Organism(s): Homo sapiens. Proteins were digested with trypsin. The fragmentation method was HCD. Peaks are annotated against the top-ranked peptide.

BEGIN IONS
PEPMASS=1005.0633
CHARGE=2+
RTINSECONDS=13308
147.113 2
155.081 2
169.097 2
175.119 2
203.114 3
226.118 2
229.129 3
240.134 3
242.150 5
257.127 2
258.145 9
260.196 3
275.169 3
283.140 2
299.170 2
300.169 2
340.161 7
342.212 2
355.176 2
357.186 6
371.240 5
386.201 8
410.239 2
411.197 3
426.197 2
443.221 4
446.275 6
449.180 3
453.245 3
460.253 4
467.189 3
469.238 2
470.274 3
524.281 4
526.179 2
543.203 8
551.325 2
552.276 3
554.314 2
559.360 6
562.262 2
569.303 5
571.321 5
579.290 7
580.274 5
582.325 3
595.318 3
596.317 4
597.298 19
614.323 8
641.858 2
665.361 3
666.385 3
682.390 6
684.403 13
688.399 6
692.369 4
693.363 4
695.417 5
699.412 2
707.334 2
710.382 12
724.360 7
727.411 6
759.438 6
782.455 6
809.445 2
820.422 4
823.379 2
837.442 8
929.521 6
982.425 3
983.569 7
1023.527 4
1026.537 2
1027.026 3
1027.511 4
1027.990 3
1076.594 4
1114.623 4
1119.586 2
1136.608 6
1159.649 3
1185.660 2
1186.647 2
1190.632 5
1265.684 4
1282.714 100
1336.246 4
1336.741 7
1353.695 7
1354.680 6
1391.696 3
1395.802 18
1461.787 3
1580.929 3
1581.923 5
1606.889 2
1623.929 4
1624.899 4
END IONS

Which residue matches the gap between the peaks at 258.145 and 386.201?
The residue mass of glutamine (Q) is 128.059, which matches the gap of 128.056.

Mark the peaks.
147.113 y1
260.196 y2
446.275 y3
559.360 y4
688.399 y5
759.438 y6
1114.623 y9
1185.660 y10
1282.714 y11
641.858 y11++
1395.802 y12
1623.929 y14
258.145 b3
386.201 b4
443.221 b5
614.323 b6
727.411 b7
569.303 b11++
1265.684 y11-NH3
1606.889 y14-NH3
240.134 b3-H2O
426.197 b5-NH3
596.317 b6-H2O
597.298 b6-NH3
710.382 b7-NH3
1119.586 b11-H2O
699.412 a7
169.097 internal-PA
229.129 internal-GK(carb)
242.150 internal-IQ
283.140 internal-PAN
299.170 internal-GIQ
300.169 internal-LW
342.212 internal-GK(carb)I
357.186 internal-QGK(carb)
411.197 internal-PANQ
470.274 internal-IQGK(carb)
524.281 internal-PANQL
595.318 internal-PANQLA

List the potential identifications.
SGIQGK(carb)IPANQLAELWLK
Confidence: 0.99